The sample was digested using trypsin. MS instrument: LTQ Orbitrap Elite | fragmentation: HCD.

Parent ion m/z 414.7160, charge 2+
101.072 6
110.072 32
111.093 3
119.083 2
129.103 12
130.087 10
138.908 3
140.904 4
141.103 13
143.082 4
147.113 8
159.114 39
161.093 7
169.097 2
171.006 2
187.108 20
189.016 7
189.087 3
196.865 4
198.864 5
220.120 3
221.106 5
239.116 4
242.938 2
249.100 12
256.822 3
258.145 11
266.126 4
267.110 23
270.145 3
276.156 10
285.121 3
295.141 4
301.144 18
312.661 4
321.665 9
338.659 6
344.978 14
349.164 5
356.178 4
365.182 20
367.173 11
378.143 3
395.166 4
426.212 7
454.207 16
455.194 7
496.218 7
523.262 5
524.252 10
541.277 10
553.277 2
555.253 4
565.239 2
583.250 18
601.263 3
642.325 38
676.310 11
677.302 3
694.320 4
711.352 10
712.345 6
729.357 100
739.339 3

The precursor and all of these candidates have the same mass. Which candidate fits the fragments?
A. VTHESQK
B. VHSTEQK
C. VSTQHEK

C: VSTQHEK. Number of matched b and y ions: 3 for A, 3 for B and 9 for C.

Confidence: 95%
Peak annotations:
m/z 729.357: y6
m/z 159.114: a2
m/z 642.325: y5
m/z 110.072: immonium H
m/z 267.110: int. HE
m/z 365.182: y6(2+)
m/z 187.108: b2
m/z 454.207: int. STQH
m/z 129.103: y1-H2O
m/z 249.100: int. HE-H2O
m/z 258.145: y2-H2O
m/z 367.173: int. TQH
m/z 276.156: y2
m/z 541.277: y4
m/z 711.352: y6-H2O
m/z 130.087: y1-NH3
m/z 524.252: y4-NH3
m/z 321.665: y5(2+)
m/z 147.113: y1
m/z 161.093: int. ST-CO
m/z 496.218: int. TQHE
m/z 101.072: immonium Q
m/z 349.164: int. TQH-H2O
m/z 523.262: y4-H2O
m/z 239.116: int. HE-CO
m/z 356.178: y6-H2O(2+)
m/z 312.661: y5-H2O(2+)
m/z 266.126: int. QH
m/z 189.087: int. ST
m/z 270.145: b3-H2O
m/z 553.277: b5
m/z 169.097: b2-H2O